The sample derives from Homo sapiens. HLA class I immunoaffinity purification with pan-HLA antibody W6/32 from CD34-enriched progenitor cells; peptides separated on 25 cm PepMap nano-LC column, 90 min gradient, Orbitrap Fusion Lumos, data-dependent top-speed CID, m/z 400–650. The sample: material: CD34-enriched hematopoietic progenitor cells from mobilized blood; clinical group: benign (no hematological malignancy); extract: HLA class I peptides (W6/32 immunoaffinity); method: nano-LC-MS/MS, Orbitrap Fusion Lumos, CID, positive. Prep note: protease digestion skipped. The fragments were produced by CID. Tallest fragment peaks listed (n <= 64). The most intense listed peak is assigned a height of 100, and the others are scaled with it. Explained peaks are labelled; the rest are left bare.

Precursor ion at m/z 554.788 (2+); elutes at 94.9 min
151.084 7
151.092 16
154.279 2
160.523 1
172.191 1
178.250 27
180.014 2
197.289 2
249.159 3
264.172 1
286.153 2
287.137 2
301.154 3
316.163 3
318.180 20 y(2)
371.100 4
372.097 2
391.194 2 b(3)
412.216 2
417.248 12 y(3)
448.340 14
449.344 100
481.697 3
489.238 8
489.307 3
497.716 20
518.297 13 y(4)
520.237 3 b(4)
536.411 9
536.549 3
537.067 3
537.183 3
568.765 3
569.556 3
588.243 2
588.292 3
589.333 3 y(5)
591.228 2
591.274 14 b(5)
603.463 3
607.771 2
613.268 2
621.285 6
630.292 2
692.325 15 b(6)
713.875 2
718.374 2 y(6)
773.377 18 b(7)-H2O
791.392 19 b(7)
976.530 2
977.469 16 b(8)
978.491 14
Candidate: NYLEATVWI [confident]
Chemical formula: C53H77N11O15; Theoretical neutral mass: 1107.5601 Da; Cleavages seen: 6 of 8; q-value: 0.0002; Source protein: Exosome complex exonuclease RRP44 (DIS3, Q9Y2L1); Location: 257-265; Precursor neutral mass: 1107.561 Da; Stretches of unproven order: N1-L3